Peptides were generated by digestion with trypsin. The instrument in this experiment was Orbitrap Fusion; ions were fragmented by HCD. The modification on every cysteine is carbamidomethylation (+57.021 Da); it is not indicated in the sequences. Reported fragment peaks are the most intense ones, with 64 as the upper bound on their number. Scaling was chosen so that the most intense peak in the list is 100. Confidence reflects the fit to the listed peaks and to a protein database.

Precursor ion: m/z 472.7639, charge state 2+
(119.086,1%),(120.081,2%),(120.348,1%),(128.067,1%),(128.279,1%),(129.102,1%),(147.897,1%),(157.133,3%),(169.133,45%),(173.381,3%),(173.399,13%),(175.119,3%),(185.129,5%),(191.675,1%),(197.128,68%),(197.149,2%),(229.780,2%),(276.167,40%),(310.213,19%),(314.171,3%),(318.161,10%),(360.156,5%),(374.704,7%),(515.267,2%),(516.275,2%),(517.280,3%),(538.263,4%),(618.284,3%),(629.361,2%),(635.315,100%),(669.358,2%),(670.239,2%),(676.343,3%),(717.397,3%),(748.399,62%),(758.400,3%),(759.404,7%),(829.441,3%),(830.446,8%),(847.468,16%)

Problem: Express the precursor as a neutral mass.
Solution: Taking the proton mass 1.00728 off the m/z and then multiplying by 2 gives 943.513 Da.

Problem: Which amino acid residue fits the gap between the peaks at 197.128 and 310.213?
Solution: Here the gap is 113.085, a match for leucine or isoleucine (L/I) with its residue mass of 113.084.

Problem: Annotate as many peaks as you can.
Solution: 175.119 -> y1+ | 276.167 -> y2+ | 538.263 -> y4+ | 635.315 -> y5+ | 318.161 -> y5++ | 748.399 -> y6+ | 374.704 -> y6++ | 847.468 -> y7+ | 197.128 -> b2+ | 310.213 -> b3+ | 669.358 -> b6+ | 618.284 -> y5-NH3+ | 830.446 -> y7-NH3+ | 169.133 -> a2+ | 360.156 -> int PFD | 120.081 -> Imm-F

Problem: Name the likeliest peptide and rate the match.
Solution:
1) PVLPFDTR [99%]

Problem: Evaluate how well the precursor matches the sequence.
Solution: That is an error of +0.6 ppm, since the calculated m/z is 472.7636.

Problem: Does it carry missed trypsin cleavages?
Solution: No missed sites.

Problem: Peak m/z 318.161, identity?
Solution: It is y5++ at m/z 318.161: the last 5 residues (PFDTR), charge 2+.